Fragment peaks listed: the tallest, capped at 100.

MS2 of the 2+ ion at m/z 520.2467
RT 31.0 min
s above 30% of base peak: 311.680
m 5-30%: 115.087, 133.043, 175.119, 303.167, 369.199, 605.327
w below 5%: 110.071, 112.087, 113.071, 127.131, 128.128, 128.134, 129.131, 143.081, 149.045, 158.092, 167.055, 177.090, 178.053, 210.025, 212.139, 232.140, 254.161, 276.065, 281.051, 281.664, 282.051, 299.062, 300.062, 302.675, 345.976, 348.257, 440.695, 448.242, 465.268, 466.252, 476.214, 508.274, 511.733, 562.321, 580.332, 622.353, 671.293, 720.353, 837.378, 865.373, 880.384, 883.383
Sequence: AAC(+57.02)DPRHGR
Conf.: 0.99
Close rivals: none
PTMs: carbamidomethylation on C3 | Formula: C40H66N18O13S | Bond coverage: 5 of 8 | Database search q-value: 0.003 | Termini: one end was not made by the enzyme | Stretches of unproven order: C3-D4, P5-R6
Peak labels: 110.071 = H immonium | 112.087 = R-NH3 immonium | 115.087 = a2 | 133.043 = C(cam) immonium | 143.081 = b2 | 158.092 = y1-NH3 | 175.119 = y1 | 232.140 = y2 | 254.161 = internal PR | 276.065 = internal C(+57.02)D | 303.167 = y5-NH3^2 | 311.680 = y5^2 | 369.199 = y3 | 440.695 = y7-NH3^2 | 448.242 = internal PRHG | 476.214 = y8-NH3^2 | 508.274 = y4-NH3 | 511.733 = precursor-NH3^2 | 605.327 = y5-NH3 | 622.353 = y5 | 671.293 = b6 | 720.353 = y6-NH3 | 837.378 = a8 | 865.373 = b8 | 880.384 = y7-NH3

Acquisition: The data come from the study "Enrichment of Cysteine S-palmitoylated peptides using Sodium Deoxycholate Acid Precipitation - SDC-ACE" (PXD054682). Organisms in this study: Acyrthosiphon pisum and Mus musculus. The study introduces SDC-ACE, an enrichment method for S-palmitoylated peptides based on their co-precipitation with sodium deoxycholate under acidic conditions. It is applied to mouse brain, to six mouse tissues compared by TMTpro labelling, and to brains of diabetic db/db mice versus wild type. Experimental condition: material: tissue membrane protein fraction (pooled TMT mix of six tissues); tmt channels: kidney, heart, brain, liver, brown adipose tissue, white adipose tissue (2 replicates each), tissue mixture; extract: SDC-ACE enriched de-palmitoylated peptides; method: TMTpro labelling, high pH RP fractionation, Orbitrap Exploris 480, HCD; fraction: high pH fraction 02. Proteins were cut into peptides with trypsin. Frag. method: HCD.